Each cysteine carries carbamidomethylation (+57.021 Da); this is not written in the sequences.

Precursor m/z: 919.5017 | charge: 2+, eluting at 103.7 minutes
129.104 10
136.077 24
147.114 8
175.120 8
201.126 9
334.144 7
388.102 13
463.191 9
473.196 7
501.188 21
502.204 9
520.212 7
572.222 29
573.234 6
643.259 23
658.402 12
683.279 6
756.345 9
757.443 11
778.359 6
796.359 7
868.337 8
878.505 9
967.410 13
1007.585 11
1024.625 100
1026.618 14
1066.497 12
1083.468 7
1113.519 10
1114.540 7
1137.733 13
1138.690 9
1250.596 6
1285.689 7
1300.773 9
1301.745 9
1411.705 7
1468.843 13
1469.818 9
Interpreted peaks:
y_1 147.11
y_7 757.44
y_10 1024.63
y_12 1300.77
y_10-NH3 1007.59
b_5-H2O 520.21
b_6-H2O 683.28
b_7-H2O 796.36
imm Y 136.08
Proposed peptide: YDGTTYLPGIVGLNNIK
Assignment confidence: good, 85%
Taxon: Homo sapiens
Peptide ends: one end was not made by the enzyme

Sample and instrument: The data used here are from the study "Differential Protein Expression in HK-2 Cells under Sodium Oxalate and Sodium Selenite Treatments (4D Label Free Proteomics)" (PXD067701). Derived from Homo sapiens. Conditions of this sample: strain: HK-2; material: cells. enzyme=trypsin. Spectra were acquired by HCD fragmentation; the instrument was Q Exactive.